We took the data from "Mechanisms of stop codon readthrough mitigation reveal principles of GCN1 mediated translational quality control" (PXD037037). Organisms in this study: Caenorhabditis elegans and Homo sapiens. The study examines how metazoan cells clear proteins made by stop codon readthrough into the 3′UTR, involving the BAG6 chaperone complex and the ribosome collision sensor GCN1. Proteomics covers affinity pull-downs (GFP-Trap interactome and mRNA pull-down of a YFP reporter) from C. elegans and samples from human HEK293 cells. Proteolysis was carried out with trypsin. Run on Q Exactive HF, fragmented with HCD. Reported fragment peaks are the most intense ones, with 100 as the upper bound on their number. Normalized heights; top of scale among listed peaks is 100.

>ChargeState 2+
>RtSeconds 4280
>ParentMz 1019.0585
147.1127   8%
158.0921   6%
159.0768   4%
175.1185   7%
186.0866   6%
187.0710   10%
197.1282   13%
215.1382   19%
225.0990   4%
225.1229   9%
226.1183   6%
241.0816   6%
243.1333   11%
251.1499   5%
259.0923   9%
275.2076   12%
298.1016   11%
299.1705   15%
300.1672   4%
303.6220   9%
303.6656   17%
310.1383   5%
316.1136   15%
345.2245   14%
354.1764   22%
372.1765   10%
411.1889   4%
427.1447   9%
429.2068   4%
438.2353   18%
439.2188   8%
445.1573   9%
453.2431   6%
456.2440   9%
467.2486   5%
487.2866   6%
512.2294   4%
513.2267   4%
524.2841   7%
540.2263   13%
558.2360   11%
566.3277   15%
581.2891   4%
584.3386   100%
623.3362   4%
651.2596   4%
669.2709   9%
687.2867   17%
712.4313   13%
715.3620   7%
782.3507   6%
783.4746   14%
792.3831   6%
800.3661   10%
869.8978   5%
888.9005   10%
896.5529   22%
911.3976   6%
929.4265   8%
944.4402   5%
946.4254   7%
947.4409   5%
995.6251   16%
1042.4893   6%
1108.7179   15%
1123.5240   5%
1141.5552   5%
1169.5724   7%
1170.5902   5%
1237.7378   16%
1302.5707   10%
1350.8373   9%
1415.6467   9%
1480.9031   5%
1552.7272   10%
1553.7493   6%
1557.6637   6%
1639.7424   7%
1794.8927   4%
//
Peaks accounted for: {"y1": 147.11, "y2": 275.21, "y4": 487.29, "y5": 584.34, "y6": 712.43, "y7": 783.47, "y8": 896.55, "y9": 995.63, "y10": 1108.72, "y11": 1237.74, "y12": 1350.84, "b2": 243.13, "b3": 372.18, "b5": 558.24, "b6": 687.29, "b7": 800.37, "b9": 1042.49, "b10": 1141.56, "y5-H2O": 566.33, "b2-H2O": 225.12, "b4-H2O": 411.19, "b5-H2O": 540.23, "b6-H2O": 669.27, "b7-H2O": 782.35, "b8-H2O": 911.40, "a2": 215.14, "int EG-CO": 159.08, "int EG": 187.07, "int EE-H2O": 241.08, "int EE": 259.09, "int EGE-H2O": 298.10, "int PPD": 310.14, "int EGE": 316.11, "int KPPD": 438.24, "int EGEE": 445.16}
What it could be:
1) EIEGEEIEIVLAKPPDKK	99%
Mods: none; Chemical formula: C91H153N21O31; Monoisotopic mass: 2036.1041 Da; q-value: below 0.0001; From protein: Heterogeneous nuclear ribonucleoprotein R (HNRNPR, O43390); Location: 398-415; Organism: Homo sapiens; Neutral mass: 2036.102 Da; Order not shown by the fragments: E1-I2, G4-E5, P15-D16